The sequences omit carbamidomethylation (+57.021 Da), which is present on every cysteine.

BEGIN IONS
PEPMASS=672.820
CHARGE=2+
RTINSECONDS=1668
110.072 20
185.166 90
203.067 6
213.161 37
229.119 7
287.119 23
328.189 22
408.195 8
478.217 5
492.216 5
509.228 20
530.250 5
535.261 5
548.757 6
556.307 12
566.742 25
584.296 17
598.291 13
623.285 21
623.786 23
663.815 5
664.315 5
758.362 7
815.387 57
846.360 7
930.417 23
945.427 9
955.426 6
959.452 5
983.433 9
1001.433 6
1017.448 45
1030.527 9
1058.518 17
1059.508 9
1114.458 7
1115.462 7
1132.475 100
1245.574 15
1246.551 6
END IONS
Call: VLDSDGSDRLHM, secure, 99%
PTMs: none; Molecular formula: C54H89N17O21S; Share of listed intensity explained: 86%; From protein: BAR/IMD domain-containing adapter protein 2 (BAIAP2, Q9UQB8); Protein positions: 434-445; Organism: Homo sapiens; Precursor neutral mass: 1343.625 Da; Order taken from the database: S7-D8
Annotated peaks: 1132.48 -> y10; 185.17 -> a2; 815.39 -> y7; 1017.45 -> y9; 213.16 -> b2; 566.74 -> y10++; 287.12 -> y2; 623.79 -> y11++ isotope; 930.42 -> y8; 328.19 -> b3; 623.29 -> y11++; 110.07 -> imm(H); 509.23 -> y9++; 1058.52 -> b10; 598.29 -> b11++; 556.31 -> y4; 1030.53 -> a10; 945.43 -> b9; 408.20 -> y7++; 229.12 -> LD internal; 1115.46 -> y10-H2O isotope; 758.36 -> y6; 1114.46 -> y10-H2O; 203.07 -> DS internal; 664.32 -> precursor-H2O++ isotope; 663.82 -> precursor-H2O++; 530.25 -> b5

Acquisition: The sample derives from Homo sapiens. Fragmentation technique: HCD.